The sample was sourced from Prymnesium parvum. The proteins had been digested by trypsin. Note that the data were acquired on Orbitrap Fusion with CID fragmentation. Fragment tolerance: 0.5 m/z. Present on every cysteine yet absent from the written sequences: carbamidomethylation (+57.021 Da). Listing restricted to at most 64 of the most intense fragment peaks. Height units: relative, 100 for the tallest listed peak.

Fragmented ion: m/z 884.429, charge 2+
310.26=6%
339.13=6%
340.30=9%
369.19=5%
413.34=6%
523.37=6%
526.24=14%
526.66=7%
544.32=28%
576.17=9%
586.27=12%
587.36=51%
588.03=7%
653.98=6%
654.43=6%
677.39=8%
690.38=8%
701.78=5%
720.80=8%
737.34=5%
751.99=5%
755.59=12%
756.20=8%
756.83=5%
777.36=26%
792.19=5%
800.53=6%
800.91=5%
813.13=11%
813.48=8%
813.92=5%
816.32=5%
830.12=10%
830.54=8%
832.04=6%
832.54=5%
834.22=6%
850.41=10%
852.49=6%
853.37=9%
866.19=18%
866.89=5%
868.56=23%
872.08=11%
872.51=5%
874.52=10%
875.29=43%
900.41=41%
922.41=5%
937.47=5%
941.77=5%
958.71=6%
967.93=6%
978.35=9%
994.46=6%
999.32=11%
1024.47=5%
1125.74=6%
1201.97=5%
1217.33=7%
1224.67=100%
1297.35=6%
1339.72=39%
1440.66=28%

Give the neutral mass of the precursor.
Take the m/z, subtract 1.00728, multiply what remains by 2, and you get 1766.843 Da.

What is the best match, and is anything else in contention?
LTITDPQVSGGFSSACK (99%)

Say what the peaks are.
1224.67 (y12), 875.29 (p-H2O^2), 900.41 (y9), 1339.72 (y13), 544.32 (b5), 1440.66 (y14), 777.36 (y15^2), 868.56 (b8), 526.24 (b5-H2O), 813.13 (y8), 999.32 (y10), 850.41 (b8-H2O), 720.80 (y14^2), 756.20 (y7), 310.26 (b3-H2O), 994.46 (b10-H2O), 937.47 (b9-H2O)

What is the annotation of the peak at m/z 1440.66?
Ion: y14. m/z: 1440.66. Corresponds to the last 14 residues (TDPQVSGGFSSACK), charge 1+.

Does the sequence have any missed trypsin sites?
It has none.

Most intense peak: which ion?
The identity of the m/z 1224.67 peak is y12: the last 12 residues (PQVSGGFSSACK), charge 1+.

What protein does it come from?
Phosphotransferase (AB1Y20_009144, A0AB34JZI5), residues 345 to 361.